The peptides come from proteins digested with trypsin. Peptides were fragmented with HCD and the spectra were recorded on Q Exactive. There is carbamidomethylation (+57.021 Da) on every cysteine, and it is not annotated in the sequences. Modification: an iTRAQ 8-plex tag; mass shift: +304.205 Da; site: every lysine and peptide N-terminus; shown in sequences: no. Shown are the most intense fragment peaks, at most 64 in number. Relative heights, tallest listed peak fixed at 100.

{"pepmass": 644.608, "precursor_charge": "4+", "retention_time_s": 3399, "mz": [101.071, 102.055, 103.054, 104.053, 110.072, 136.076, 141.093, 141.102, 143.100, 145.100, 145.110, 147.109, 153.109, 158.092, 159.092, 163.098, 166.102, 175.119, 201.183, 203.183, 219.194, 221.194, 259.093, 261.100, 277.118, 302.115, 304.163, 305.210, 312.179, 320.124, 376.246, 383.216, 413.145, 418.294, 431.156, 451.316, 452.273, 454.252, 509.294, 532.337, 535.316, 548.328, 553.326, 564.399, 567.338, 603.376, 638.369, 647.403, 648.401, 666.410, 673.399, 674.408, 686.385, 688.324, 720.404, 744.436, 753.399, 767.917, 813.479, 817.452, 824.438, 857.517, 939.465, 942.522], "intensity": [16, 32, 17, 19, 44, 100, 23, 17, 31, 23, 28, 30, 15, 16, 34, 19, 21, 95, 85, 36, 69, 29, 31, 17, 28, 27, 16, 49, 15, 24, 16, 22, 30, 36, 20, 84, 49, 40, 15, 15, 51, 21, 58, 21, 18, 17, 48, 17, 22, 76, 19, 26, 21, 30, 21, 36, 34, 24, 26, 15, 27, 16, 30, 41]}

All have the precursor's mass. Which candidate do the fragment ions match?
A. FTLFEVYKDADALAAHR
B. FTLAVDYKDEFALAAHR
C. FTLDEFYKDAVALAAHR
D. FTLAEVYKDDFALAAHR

A

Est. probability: 0.99
Annotated peaks:
- imm(E), 102.055
- imm(H), 110.072
- imm(Y), 136.076
- y1-NH3, 158.092
- y1, 175.119
- internal FE, 277.118
- whole tag, 305.210
- y2, 312.179
- y3, 383.216
- y4, 454.252
- b2-H2O, 535.316
- b2, 553.326
- y5, 567.338
- y6, 638.369
- b3-H2O, 648.401
- b3, 666.410
- y10++, 686.385
- y7, 753.399
- y11++, 767.917
- b4, 813.479
- y12++, 817.452
- y8, 824.438
- y9, 939.465
- b5, 942.522